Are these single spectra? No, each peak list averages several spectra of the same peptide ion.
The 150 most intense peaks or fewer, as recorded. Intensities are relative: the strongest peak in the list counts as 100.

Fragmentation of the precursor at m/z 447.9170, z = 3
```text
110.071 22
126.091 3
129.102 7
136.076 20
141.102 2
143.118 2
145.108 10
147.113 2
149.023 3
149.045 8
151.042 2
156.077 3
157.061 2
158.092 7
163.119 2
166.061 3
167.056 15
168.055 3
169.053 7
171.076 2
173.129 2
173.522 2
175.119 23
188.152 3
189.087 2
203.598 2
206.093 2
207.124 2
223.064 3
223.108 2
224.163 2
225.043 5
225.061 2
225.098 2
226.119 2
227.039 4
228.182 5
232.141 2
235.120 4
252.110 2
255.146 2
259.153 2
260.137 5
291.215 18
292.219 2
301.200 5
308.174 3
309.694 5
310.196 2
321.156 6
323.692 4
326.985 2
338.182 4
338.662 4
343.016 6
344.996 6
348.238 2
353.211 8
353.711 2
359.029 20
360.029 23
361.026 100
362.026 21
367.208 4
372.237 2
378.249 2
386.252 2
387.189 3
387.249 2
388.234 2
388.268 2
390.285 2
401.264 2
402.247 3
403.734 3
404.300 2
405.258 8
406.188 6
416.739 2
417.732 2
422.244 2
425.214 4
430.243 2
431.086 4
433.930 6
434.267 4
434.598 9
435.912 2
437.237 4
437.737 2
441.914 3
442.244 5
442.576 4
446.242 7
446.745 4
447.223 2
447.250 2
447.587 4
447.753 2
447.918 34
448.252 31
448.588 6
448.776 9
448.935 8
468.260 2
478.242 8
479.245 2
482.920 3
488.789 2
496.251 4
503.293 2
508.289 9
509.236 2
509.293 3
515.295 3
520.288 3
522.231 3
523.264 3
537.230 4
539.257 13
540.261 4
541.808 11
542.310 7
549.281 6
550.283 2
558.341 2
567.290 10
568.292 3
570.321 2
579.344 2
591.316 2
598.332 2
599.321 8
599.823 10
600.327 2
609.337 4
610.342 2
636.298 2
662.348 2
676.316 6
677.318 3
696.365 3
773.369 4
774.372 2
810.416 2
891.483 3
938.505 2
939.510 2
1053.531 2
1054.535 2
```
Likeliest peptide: [iTRAQ4plex]-DK[iTRAQ4plex]NSTGIYR
How sure: near certain, 99%
Modified residues: an iTRAQ 4-plex tag on the N-terminus and an iTRAQ 4-plex tag on K2
Bonds covered: 8 of 8
Residues the ladder does not order: none
Assignments:
mz,ion
447.918,prec+++
448.252,prec+++ 13C
175.119,y(1)
136.076,Imm-Y
541.808,y(8)++
145.108,cleaved tag
508.289,y(4)
446.242,b(6)++
542.310,y(8)++ 13C
158.092,y(1)-NH3
321.156,y(2)-NH3
448.588,prec+++ 13C2
260.137,b(1)
442.244,prec-NH3+++
446.745,b(6)++ 13C
442.576,prec-NH3+++ 13C
323.692,b(3)++
609.337,y(5)
367.208,b(4)++
338.182,y(2)
437.237,b(6)-H2O++
696.365,y(6)
441.914,prec-H2O+++
509.293,y(4) 13C
891.483,b(6)
417.732,b(5)++
447.250,b(6)++ 13C2
447.753,b(6)++ 13C3
437.737,b(6)-H2O++ 13C
810.416,y(7)
232.141,a(1)
610.342,y(5) 13C

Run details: Sample source (organism): Plasmodium falciparum. Peptides were fragmented with HCD.